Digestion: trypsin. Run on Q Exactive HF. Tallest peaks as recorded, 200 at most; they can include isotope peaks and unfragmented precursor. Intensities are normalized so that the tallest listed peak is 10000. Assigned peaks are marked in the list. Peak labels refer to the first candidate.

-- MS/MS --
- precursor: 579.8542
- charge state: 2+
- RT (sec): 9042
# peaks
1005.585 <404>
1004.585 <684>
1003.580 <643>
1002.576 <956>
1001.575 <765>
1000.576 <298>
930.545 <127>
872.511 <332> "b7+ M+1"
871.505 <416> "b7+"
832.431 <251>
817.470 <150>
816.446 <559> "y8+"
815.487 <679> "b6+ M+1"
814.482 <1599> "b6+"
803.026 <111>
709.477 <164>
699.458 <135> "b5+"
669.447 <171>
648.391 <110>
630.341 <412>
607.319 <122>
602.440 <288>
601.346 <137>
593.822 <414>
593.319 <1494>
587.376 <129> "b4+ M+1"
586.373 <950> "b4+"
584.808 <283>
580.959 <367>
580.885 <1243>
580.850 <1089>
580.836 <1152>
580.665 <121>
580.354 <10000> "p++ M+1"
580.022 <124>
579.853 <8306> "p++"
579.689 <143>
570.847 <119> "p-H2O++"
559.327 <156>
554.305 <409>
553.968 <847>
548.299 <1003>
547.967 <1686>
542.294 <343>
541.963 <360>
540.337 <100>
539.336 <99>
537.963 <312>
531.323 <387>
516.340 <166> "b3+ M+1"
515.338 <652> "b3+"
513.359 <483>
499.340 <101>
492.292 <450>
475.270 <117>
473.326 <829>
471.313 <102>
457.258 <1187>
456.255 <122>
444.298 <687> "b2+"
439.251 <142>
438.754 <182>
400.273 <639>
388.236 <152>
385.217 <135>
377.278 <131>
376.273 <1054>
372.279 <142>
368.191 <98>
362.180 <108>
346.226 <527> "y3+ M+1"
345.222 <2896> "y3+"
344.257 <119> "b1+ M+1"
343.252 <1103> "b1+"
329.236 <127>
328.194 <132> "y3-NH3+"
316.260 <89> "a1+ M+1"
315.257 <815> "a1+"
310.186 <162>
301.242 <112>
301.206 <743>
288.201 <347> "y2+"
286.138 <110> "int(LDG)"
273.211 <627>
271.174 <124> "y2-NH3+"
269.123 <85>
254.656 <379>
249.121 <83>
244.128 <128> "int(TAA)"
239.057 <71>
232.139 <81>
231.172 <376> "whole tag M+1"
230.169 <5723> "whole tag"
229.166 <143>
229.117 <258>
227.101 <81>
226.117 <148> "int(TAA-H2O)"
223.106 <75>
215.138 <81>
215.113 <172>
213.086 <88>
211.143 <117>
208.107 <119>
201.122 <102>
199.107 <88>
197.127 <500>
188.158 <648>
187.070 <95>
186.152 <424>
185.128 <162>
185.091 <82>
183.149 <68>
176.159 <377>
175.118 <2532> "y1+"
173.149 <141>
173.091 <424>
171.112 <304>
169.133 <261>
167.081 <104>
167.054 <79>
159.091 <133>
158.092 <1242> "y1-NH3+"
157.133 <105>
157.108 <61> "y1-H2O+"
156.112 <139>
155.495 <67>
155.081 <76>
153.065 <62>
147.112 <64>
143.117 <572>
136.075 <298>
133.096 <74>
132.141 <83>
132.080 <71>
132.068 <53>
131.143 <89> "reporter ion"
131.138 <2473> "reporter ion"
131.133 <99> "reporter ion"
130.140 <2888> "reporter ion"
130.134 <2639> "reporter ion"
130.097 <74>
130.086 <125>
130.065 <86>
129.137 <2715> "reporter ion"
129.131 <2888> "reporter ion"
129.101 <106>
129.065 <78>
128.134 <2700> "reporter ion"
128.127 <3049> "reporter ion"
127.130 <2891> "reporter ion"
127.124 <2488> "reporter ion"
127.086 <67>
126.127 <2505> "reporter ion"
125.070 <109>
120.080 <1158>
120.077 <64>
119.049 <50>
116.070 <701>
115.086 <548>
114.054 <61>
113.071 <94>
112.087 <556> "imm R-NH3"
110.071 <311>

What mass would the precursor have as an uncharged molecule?
Subtract 1.00728 from the m/z and multiply the result by 2: 1157.694 Da.

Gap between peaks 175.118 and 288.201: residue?
Between the peaks lies a gap of 113.083, matching leucine or isoleucine (L/I), for which the residue mass is 113.084.

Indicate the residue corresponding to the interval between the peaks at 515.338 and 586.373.
Gap 71.035: alanine (A), residue mass 71.037.

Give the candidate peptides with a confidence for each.
[TMT6plex]-LTAALDGLR
How sure: secure
Next best: none found

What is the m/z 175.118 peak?
The signal at m/z 175.118 is annotated y1+: the last residue (R), charge 1+.